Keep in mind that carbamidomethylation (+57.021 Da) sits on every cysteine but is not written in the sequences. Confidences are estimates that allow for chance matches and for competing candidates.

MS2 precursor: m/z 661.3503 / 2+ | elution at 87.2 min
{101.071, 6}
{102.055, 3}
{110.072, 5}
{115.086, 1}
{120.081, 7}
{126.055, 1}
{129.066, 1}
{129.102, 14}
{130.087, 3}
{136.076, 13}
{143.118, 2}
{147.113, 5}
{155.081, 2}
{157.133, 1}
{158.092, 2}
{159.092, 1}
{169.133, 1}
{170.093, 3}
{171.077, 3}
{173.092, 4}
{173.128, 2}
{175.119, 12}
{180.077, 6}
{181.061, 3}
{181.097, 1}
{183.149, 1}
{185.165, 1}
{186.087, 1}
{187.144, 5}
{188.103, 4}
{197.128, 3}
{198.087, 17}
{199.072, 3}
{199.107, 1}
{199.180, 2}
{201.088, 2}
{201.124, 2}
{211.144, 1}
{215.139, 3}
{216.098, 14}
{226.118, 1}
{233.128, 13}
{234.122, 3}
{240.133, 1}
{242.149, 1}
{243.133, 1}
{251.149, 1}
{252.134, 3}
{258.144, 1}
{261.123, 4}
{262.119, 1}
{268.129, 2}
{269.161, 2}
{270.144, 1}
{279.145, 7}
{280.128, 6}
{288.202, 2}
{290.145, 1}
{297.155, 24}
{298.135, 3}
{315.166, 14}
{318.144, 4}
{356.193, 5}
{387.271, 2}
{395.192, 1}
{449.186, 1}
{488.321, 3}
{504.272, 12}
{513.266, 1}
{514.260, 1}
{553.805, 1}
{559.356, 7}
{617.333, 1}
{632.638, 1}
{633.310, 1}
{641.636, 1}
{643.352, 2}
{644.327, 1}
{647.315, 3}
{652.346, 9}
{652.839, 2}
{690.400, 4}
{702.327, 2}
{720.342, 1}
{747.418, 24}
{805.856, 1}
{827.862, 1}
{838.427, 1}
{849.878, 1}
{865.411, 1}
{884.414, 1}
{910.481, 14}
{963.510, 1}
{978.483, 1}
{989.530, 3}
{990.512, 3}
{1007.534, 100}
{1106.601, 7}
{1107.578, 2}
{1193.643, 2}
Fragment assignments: 101.071 is a1, 136.076 is imm. Y, 155.081 is internal AT-H2O, 158.092 is y1-NH3, 169.133 is internal VP-CO, 173.092 is internal AT, 173.128 is internal TV-CO, 175.119 is y1, 188.103 is a2, 197.128 is internal VP, 198.087 is b2-H2O, 199.072 is b2-NH3, 201.124 is internal TV, 216.098 is b2, 233.128 is internal PY-CO, 261.123 is internal PY, 288.202 is y2, 297.155 is b3-H2O, 315.166 is b3, 318.144 is internal PYG, 387.271 is y3, 395.192 is b4-NH3, 449.186 is internal PYGM, 488.321 is y4, 504.272 is y9++, 553.805 is y10++, 559.356 is y5, 652.346 is precursor-H2O++, 652.839 is precursor-NH3++, 690.400 is y6, 747.418 is y7, 910.481 is y8, 989.530 is y9-H2O, 990.512 is y9-NH3, 1007.534 is y9, 1106.601 is y10, 1193.643 is y11
Assignment: QSVPYGMATVIR
Confidence: very high
Chemical formula: C58H96N16O17S; Calculated mass: 1320.6860 Da; Precursor error: +0.0 ppm; Intensity explained: 69%; Bond coverage: 11 of 11; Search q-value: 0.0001; Source protein: Junctophilin-1 (Jph1, Q9ET80); Precursor neutral mass: 1320.686 Da

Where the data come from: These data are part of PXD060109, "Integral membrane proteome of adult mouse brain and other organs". The sample comes from Mus musculus. Sample details: genotype: wild type; material: skeletal muscle; extract: integral membrane fraction (carbonate-extracted); time: adult. Proteins were digested with trypsin.